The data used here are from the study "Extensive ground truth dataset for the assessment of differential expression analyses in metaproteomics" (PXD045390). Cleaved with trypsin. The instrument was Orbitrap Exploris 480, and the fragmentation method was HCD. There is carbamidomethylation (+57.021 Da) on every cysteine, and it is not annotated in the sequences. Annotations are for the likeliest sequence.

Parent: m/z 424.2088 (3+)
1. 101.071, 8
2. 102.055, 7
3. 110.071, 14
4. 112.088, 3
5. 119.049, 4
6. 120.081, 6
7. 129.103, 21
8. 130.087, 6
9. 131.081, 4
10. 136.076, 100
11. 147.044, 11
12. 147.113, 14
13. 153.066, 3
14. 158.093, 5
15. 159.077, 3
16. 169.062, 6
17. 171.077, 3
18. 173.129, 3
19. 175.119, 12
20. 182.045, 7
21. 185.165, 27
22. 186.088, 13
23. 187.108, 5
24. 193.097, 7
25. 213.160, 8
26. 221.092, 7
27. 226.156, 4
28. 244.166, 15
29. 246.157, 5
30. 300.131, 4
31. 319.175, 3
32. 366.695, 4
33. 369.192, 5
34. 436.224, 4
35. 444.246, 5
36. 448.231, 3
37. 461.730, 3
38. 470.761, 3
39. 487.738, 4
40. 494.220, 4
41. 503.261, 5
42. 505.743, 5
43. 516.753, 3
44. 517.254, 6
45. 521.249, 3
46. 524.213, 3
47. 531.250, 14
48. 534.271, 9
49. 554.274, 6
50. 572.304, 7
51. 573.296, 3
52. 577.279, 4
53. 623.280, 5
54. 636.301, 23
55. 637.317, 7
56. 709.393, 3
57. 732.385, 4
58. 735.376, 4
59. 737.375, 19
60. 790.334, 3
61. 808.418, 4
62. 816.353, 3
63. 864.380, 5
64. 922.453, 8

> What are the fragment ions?
y_1 = 147.113, y_2 = 244.166, y_5 = 503.261, y_7 = 737.375, y_7++ = 369.192, y_8 = 808.418, y_9 = 922.453, y_9++ = 461.730, y_11++ = 554.274, b_2 = 221.092, y_1-H2O = 129.103, y_1-NH3 = 130.087, y_2-H2O = 226.156, y_10-NH3++ = 517.254, a_2 = 193.097, int GQ-CO = 158.093, int GQ = 186.088, int GQN = 300.131, int PHAGM = 494.220, imm(Q) = 101.071, imm(H) = 110.071, imm(Y) = 136.076

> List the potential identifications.
YGQNAPHAGMPK (very likely, 90%)

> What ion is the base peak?
What appears at m/z 136.076 is imm(Y), namely the immonium ion of tyrosine.